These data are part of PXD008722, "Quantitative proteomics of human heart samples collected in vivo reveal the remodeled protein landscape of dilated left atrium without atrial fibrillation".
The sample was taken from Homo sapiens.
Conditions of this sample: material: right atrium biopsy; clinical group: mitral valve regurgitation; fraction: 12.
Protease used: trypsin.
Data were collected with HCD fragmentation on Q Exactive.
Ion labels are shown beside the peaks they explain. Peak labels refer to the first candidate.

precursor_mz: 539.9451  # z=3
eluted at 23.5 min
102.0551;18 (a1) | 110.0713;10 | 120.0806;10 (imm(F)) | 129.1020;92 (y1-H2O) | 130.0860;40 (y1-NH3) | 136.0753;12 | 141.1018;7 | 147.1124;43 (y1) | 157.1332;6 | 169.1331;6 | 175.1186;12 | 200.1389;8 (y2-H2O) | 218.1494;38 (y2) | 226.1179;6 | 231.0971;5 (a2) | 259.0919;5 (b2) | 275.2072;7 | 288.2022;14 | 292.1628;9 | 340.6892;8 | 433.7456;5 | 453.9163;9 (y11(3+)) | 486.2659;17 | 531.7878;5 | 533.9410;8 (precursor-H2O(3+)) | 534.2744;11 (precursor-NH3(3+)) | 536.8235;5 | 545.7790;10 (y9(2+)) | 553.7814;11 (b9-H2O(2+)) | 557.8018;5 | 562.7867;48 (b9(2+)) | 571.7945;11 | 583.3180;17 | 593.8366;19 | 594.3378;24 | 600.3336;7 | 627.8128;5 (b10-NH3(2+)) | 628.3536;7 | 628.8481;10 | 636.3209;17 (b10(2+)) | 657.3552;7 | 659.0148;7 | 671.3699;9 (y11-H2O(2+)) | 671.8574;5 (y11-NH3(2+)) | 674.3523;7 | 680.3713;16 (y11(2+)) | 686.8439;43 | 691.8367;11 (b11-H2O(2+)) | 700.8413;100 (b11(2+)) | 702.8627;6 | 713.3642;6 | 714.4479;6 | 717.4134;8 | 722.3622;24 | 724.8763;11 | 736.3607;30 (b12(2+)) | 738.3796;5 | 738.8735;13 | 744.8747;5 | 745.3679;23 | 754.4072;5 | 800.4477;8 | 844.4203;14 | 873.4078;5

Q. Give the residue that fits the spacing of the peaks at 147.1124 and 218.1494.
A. Observed difference: 71.0370. Matching residue: alanine (A). Residue mass: 71.0371.

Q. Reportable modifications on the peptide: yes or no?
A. No, none to report.

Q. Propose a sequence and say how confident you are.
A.
1. EELRPVREDFEAK - 0.99